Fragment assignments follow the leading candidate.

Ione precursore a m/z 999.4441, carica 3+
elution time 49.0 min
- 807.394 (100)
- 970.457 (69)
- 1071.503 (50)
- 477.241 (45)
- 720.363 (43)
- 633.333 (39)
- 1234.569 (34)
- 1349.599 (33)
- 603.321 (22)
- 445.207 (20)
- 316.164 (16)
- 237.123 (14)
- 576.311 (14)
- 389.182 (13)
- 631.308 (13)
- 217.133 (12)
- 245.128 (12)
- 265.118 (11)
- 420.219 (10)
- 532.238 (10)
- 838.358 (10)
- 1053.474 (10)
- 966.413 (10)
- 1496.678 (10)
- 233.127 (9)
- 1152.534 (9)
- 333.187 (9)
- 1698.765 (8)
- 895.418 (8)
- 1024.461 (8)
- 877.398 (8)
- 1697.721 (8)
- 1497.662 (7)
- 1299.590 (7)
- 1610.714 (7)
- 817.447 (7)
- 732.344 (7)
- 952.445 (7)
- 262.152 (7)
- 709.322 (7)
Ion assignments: 217.133 PF-CO internal, 237.123 TY-CO internal, 245.128 PF internal, 265.118 TY internal, 316.164 y(3)-NH3, 333.187 y(3), 420.219 y(4), 445.207 PFAE internal, 477.241 y(5), 576.311 y(6), 631.308 b(6), 633.333 y(7), 709.322 PFAETY internal, 720.363 y(8), 807.394 y(9), 877.398 b(8)-H2O, 895.418 b(8), 952.445 y(10)-H2O, 970.457 y(10), 1024.461 b(9), 1071.503 y(11), 1234.569 y(12), 1299.590 b(11), 1349.599 y(13), 1496.678 y(14), 1610.714 y(15), 1697.721 y(16)
Match: VSPFAETYEQFSNFDYTYSSGVGSGTR (0.99)
Theoretical neutral mass: 2995.3148 Da; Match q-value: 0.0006; Protein: Larval serum protein 1 gamma chain (Lsp1gamma, P11997); Residues: 688-714; Taxon: Drosophila melanogaster; Measured neutral mass: 2995.310 Da; Order taken from the database: V1-E6, T7-Y8, Q10-F11, G25-R27

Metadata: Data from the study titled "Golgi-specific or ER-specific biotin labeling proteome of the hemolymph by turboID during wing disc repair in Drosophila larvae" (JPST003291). Source species: Drosophila melanogaster. The sample: material: larval hemolymph; genotype: fat body Mgat2-V5-TurboID (Golgi-targeted); treatment: wing disc ablation. Proteins were subjected to digestion with trypsin. The instrument was Q Exactive, and the fragmentation method was HCD.